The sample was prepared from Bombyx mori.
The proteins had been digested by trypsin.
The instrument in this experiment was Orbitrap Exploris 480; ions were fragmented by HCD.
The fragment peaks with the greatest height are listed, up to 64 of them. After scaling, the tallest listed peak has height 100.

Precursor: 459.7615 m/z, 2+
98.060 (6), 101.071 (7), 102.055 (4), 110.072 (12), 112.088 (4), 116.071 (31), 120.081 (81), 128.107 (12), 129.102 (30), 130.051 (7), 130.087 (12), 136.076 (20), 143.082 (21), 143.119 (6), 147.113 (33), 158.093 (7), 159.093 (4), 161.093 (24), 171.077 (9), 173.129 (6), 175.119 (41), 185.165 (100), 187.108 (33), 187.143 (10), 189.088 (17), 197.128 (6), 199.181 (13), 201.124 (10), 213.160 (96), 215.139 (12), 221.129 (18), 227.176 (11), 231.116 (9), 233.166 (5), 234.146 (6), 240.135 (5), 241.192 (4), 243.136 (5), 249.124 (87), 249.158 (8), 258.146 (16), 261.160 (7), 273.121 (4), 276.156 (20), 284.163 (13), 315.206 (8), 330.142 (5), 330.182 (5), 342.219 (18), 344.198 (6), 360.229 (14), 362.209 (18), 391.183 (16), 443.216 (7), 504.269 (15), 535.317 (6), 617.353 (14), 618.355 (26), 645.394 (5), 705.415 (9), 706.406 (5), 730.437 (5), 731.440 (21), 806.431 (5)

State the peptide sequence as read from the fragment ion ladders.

Precursor m/z 459.7615 at 2+ works out to 917.508 Da neutral mass.

y ladder as read from the C-terminus, with water plus a proton (19.018) as the base:
y1 147.113: +128.095 = K
y2 276.156: +129.043 = E
y3 391.183: +115.027 = D
y4 504.269: +113.086 = L/I
y5 617.353: +113.084 = L/I
y6 730.437: +113.084 = L/I
Mass difference, last y ion to MH+: 188.08 = maybe G + M, or S + T; order not shown

The steps fix [188.08 Da]LLLDEK, where a mass stands for residues that they leave open. Read L as L or I.

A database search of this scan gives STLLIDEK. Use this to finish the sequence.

188.08 = ST (calculated 188.080)
The whole peptide comes to 917.507 Da, against 917.508 measured.

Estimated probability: 99%
Interpreted peaks: Imm-E (102.055); y1-H2O (129.102); y1-NH3 (130.087); y1 (147.113); a2 (161.093); b2-H2O (171.077); b2 (189.088); y2-H2O (258.146); y2 (276.156); b3-H2O (284.163); y3 (391.183); y4 (504.269); y5 (617.353); y6 (730.437)